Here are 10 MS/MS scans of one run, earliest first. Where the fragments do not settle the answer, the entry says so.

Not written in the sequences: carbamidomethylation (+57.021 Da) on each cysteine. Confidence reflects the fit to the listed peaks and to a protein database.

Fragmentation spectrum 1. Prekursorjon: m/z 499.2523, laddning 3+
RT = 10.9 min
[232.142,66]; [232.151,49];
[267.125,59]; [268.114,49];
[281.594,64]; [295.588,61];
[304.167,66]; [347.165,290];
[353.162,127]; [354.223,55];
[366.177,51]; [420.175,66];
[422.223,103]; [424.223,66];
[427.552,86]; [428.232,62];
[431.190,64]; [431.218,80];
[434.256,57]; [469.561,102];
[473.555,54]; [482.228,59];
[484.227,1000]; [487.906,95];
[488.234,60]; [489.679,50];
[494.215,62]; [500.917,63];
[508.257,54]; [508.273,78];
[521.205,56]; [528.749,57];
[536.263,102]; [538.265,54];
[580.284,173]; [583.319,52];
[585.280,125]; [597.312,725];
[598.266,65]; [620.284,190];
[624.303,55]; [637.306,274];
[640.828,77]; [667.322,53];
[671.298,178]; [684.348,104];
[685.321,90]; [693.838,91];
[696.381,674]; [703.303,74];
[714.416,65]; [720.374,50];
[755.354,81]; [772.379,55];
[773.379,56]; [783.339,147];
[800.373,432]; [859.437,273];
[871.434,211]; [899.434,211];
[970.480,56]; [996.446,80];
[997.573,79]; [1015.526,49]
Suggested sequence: TNHQGVYVIHDGR
Conf.: 99%
Alternatives: none in contention
What each peak is: 232.142 y2; 347.165 y3; 484.227 y4; 597.312 y5; 696.381 y6; 859.437 y7; 1015.526 y9; 508.273 y9²⁺; 640.828 y11²⁺; 427.552 y11³⁺; 353.162 b3; 637.306 b6; 800.373 b7; 899.434 b8; 580.284 y5-NH3; 521.205 b5-NH3; 620.284 b6-NH3; 783.339 b7-NH3; 624.303 b11-NH3²⁺; 772.379 a7; 366.177 internal IHD; 773.379 a7 M+1

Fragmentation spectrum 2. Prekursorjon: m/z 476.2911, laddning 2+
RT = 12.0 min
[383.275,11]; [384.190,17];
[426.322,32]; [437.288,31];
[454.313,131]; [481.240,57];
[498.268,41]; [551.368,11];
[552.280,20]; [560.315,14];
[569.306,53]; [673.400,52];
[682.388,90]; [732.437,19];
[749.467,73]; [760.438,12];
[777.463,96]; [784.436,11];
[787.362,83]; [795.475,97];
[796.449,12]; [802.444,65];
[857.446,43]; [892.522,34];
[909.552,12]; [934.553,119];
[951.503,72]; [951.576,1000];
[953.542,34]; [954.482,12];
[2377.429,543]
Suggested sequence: RLIAVHDK
Conf.: 90%
Alternatives: none in contention
What each peak is: 498.268 y4; 569.306 y5; 682.388 y6; 795.475 y7; 383.275 b3; 454.313 b4; 481.240 y4-NH3; 552.280 y5-NH3; 777.463 y7-H2O; 437.288 b4-NH3; 426.322 a4; 951.576 p

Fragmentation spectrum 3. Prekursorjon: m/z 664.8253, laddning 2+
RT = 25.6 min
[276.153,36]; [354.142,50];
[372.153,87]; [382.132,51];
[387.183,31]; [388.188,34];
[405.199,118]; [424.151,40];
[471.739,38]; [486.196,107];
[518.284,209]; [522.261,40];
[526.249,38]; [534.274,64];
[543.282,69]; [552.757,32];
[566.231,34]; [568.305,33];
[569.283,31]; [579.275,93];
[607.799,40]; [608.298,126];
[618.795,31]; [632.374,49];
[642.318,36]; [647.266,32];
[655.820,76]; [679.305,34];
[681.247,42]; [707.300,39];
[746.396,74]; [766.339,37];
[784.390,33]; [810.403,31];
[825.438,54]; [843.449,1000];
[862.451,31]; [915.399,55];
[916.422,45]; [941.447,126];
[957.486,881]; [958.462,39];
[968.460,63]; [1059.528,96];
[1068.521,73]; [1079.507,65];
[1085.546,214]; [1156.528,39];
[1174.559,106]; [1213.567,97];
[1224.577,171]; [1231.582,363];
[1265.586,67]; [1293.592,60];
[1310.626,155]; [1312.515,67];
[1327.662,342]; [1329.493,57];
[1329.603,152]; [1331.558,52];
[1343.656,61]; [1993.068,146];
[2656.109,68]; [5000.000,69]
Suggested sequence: NEQNPDIIEEK
Conf.: 99%
Alternatives: none in contention
What each peak is: 276.153 y2; 405.199 y3; 518.284 y4; 746.396 y6; 843.449 y7; 957.486 y8; 1085.546 y9; 543.282 y9²⁺; 607.799 y10²⁺; 372.153 b3; 486.196 b4; 387.183 y3-H2O; 825.438 y7-H2O; 1068.521 y9-NH3; 534.274 y9-H2O²⁺; 354.142 b3-H2O; 681.247 b6-NH3; 655.820 p-H2O²⁺

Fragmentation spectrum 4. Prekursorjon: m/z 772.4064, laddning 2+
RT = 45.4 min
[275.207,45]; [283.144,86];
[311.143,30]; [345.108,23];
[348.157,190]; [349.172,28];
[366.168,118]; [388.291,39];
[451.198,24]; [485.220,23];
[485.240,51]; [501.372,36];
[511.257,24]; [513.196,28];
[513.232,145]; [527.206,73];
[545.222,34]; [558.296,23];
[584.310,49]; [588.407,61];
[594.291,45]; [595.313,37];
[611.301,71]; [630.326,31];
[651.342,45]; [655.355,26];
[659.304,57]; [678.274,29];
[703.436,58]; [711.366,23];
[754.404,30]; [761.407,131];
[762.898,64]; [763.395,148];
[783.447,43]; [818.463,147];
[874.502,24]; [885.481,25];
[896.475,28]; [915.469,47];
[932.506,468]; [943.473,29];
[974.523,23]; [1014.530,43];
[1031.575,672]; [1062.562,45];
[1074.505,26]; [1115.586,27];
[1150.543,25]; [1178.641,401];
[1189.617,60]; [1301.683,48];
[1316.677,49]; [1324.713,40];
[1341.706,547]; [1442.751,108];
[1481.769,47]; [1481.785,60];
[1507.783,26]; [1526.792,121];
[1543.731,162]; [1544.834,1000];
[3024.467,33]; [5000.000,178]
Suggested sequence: no confident match

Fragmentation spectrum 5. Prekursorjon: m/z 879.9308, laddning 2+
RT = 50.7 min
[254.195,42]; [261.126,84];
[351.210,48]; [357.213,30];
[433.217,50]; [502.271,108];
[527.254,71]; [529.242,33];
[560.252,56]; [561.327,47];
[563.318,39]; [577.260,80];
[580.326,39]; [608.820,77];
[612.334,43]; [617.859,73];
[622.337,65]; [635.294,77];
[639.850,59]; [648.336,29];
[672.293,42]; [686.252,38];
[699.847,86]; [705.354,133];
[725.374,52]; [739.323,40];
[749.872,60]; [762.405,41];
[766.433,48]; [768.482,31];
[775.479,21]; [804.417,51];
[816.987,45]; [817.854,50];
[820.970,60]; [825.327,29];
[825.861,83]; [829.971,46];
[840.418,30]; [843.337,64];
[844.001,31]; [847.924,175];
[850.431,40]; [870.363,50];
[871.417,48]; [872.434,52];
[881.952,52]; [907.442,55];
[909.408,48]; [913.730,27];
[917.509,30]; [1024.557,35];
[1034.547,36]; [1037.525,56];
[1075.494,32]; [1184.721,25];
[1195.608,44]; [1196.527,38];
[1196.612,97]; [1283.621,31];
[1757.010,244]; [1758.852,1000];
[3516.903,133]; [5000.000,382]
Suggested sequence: M[+15.9949]ITAMYDLVGETDRK
Conf.: 90%
Alternatives: none in contention
What each peak is: 648.336 y5; 705.354 y6; 804.417 y7; 917.509 y8; 1195.608 y10; 749.872 y13²⁺; 261.126 b2; 433.217 b4; 502.271 y4-NH3; 847.924 p-CH4SO²⁺; 871.417 p-NH3²⁺; 1758.852 p

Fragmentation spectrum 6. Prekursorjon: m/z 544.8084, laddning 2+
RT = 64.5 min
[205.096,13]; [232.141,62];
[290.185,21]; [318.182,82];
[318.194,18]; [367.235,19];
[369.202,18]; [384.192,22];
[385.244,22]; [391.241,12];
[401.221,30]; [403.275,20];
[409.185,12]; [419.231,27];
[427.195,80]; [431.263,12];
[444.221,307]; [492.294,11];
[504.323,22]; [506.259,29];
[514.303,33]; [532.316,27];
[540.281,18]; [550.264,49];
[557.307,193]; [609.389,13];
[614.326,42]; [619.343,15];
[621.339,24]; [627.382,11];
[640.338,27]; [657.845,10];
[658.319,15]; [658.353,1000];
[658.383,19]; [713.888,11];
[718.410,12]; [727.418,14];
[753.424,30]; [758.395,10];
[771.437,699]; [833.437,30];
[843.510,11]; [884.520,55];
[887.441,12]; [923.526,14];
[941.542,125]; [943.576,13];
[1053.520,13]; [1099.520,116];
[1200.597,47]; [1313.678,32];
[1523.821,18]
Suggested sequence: FGIISGIEPR
Conf.: 95%
Alternatives: none in contention
What each peak is: 514.303 y4; 658.353 y6; 771.437 y7; 884.520 y8; 941.542 y9; 205.096 b2; 318.182 b3; 431.263 b4; 384.192 y3-NH3; 640.338 y6-H2O; 753.424 y7-H2O; 923.526 y9-H2O; 557.307 b6-H2O; 290.185 a3

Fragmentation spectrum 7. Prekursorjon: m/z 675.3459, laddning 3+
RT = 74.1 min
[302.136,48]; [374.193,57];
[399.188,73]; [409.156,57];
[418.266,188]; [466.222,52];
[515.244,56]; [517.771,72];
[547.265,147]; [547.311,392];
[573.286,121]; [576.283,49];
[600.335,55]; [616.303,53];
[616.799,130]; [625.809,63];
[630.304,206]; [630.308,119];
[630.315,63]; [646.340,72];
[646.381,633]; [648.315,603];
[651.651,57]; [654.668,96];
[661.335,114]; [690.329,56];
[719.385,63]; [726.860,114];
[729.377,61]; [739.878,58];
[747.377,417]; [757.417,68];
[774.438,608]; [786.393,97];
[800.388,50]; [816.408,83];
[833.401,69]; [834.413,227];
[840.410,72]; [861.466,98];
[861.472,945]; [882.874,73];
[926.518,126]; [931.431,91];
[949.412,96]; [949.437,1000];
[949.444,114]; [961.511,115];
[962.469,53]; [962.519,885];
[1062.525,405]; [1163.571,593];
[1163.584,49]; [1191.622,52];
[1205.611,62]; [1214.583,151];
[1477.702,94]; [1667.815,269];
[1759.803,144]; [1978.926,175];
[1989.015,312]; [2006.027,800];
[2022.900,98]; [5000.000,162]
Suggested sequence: RFQDTVSDLTSQVEALSK
Conf.: 99%
Alternatives: none in contention
What each peak is: 418.266 y4; 547.311 y5; 646.381 y6; 774.438 y7; 861.466 y8; 962.519 y9; 547.265 b4; 648.315 b5; 747.377 b6; 374.193 b6²⁺; 834.413 b7; 949.437 b8; 1062.525 b9; 1163.571 b10; 625.809 b11²⁺; 757.417 y7-NH3; 630.304 b5-H2O; 729.377 b6-H2O; 816.408 b7-H2O; 931.431 b8-H2O; 466.222 b8-H2O²⁺; 573.286 b10-H2O²⁺; 616.799 b11-H2O²⁺; 719.385 a6; 302.136 internal VSD

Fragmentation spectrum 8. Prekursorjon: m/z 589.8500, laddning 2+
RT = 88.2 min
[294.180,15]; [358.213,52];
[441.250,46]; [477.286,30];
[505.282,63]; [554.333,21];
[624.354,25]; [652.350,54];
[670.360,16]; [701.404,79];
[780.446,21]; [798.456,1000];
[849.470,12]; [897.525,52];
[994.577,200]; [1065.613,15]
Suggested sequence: LAPVPLFFFK
Conf.: 98%
Alternatives: none in contention
What each peak is: 294.180 y2; 441.250 y3; 701.404 y5; 798.456 y6; 897.525 y7; 994.577 y8; 1065.613 y9; 358.213 internal PLF; 505.282 internal PLFF; 554.333 internal PVPLF; 652.350 internal PLFFF

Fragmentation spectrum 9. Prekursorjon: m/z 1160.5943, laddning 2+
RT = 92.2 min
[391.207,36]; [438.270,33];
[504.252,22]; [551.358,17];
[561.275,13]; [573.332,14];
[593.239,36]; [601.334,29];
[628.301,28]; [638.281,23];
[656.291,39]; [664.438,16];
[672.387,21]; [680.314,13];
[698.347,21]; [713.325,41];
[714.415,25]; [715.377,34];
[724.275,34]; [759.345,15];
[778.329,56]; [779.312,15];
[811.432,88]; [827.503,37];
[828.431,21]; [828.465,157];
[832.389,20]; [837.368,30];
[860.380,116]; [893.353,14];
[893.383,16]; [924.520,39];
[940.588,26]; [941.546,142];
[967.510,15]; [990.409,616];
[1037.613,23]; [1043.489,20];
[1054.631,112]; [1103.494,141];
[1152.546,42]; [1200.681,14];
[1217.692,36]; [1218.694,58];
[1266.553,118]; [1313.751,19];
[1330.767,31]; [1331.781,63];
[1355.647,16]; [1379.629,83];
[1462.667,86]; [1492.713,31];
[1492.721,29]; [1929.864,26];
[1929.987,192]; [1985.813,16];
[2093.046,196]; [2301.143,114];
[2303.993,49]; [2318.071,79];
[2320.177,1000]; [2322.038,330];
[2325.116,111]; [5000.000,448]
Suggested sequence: VQYPLNLILYIPDGCGTNNR
Conf.: 99%
Alternatives: none in contention
What each peak is: 504.252 y4; 561.275 y5; 778.329 y7; 893.353 y8; 990.409 y9; 1103.494 y10; 1266.553 y11; 1379.629 y12; 1492.721 y13; 1929.987 y17; 2093.046 y18; 601.334 b5; 715.377 b6; 828.465 b7; 941.546 b8; 1054.631 b9; 1217.692 b10; 1330.767 b11; 698.347 b6-NH3; 811.432 b7-NH3; 924.520 b8-NH3; 1037.613 b9-NH3; 1313.751 b11-NH3; 2320.177 p; 438.270 internal PLNL; 551.358 internal PLNLI; 664.438 internal PLNLIL
Probably co-isolated: LYDTYGFPADLTQLMCEER (2+), giving 593.239 y4; 656.291 b5; 724.275 y5; 860.380 b7; 1462.667 y12

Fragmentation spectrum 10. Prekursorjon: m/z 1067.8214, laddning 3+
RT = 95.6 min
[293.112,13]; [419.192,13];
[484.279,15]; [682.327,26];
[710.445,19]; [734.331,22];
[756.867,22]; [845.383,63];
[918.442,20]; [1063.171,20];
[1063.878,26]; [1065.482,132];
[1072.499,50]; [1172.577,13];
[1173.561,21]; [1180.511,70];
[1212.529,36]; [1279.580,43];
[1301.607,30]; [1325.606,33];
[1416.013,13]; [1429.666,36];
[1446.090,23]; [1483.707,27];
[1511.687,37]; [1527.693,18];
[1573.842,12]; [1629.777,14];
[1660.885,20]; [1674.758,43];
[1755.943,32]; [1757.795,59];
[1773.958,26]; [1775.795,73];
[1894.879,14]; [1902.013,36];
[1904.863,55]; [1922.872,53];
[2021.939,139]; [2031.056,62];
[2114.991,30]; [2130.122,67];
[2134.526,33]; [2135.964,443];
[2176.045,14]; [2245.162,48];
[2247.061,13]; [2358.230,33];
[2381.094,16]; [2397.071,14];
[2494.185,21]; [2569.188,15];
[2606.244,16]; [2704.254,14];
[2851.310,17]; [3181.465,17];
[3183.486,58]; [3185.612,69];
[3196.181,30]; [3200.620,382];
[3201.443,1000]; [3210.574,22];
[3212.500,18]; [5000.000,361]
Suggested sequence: [-17.0265]-QREHEATFTEIWYTFVDPYATDVDER
Conf.: 90%
Alternatives: none in contention
What each peak is: 419.192 y3; 1065.482 y9; 1180.511 y10; 1279.580 y11; 1527.693 y13; 734.331 b6; 1212.529 b10; 1325.606 b11; 1511.687 b12; 1674.758 b13; 1775.795 b14; 1922.872 b15; 2021.939 b16; 2397.071 b19; 2569.188 b21; 1757.795 b14-H2O; 1904.863 b15-H2O; 1894.879 a15; 3201.443 p
Probably co-isolated: ILEQILIHQPDLCSLQEVDIYDCFLK (3+), giving 484.279 b4; 682.327 y5; 710.445 b6; 845.383 y6; 1301.607 y10; 1429.666 y11; 1573.842 b13; 1629.777 y13; 1773.958 b15; 1902.013 b16; 2031.056 b17; 2114.991 y17; 2130.122 b18; 2245.162 b19; 2358.230 b20

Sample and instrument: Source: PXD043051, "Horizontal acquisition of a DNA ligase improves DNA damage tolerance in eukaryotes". Material from Adineta vaga was analysed. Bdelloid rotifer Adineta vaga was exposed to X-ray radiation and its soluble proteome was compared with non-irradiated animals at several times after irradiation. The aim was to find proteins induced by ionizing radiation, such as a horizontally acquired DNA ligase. Recorded for this sample: material: whole animal soluble protein extract. Digestion protease: trypsin. Instrument: timsTOF Pro.